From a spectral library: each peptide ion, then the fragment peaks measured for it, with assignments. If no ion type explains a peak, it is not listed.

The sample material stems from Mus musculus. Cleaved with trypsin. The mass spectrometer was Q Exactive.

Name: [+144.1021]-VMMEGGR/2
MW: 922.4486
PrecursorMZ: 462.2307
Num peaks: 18
112.087 5 immonium R-17
145.108 100 intact tag
158.093 19 y1-17
175.119 30 y1
215.114 4 y2-17
216.182 7 a1
232.140 4 y2
244.178 9 b1
272.136 8 y3-17
289.162 20 y3
375.219 6 b2
401.177 4 y4-17
418.204 6 y4
506.259 4 b3
532.219 4 y5-17
549.246 11 y5
663.260 3 y6-17
680.286 35 y6
Estimated confidence: 0.99

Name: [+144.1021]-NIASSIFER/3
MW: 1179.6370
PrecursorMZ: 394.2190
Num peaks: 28
102.055 5 immonium E
112.087 3 immonium R-17
120.081 65 immonium F
145.108 19 intact tag
158.092 15 y1-17
173.128 15 internal SI-28
175.119 77 y1
201.123 3 internal SI
226.118 6 y3^2+
231.157 10 a1
249.123 25 internal FE-28
259.152 77 b1
277.118 11 internal FE
286.150 5 y2-18
287.135 11 y2-17
304.161 28 y2
344.241 18 a2
372.236 65 b2
415.279 4 a3
434.202 13 y3-17
443.273 37 b3
451.230 100 y3
512.294 30 b4-18
530.305 7 b4
564.314 17 y4
599.328 8 b5-18
651.349 11 y5
738.378 10 y6
Estimated confidence: 0.99

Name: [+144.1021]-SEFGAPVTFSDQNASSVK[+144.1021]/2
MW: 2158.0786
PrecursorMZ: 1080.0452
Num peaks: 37
120.081 3 immonium F
145.109 20 intact tag
169.133 9 internal PV-28
197.128 6 internal PV
204.147 8 a1
221.128 7 internal TF-28
232.141 23 b1
243.109 3 internal QN
249.123 3 internal TF
280.165 9 internal PVT-18
291.215 65 y1
298.176 10 internal PVT
331.124 4 internal SDQ
333.190 22 a2
343.171 4 b2-18
361.184 42 b2
390.283 18 y2
445.246 4 internal PVTF
477.316 22 y3
480.258 25 a3
508.253 29 b3
547.263 8 b4-18
564.347 30 y4
565.274 100 b4
608.317 19 a5
618.302 7 b5-18
635.385 17 y5
636.311 62 b5
647.305 5 internal PVTFSD
733.367 8 b6
749.428 11 y6
860.459 18 y7-17
877.490 12 y7
1062.542 4 b9-18
1226.619 4 y10
1327.660 5 y11
1523.784 5 y13
Estimated confidence: 0.99

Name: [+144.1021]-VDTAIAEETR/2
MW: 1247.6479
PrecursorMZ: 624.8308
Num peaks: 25
102.055 9 immonium E
145.108 84 intact tag
158.092 26 y1-17
175.119 95 y1
201.087 10 internal AE
216.182 16 a1
244.177 17 b1
259.140 18 y2-17
276.166 85 y2
359.205 39 b2
405.210 19 y3
442.242 18 b3-18
460.250 18 b3
513.279 21 b4-18
531.289 56 b4
534.252 8 y4
605.289 34 y5
615.828 10 parent-18^2+
644.374 32 b5
715.410 19 b6
718.378 29 y6
789.410 33 y7
890.458 85 y8
987.477 8 y9-18
1005.485 100 y9
Estimated confidence: 0.99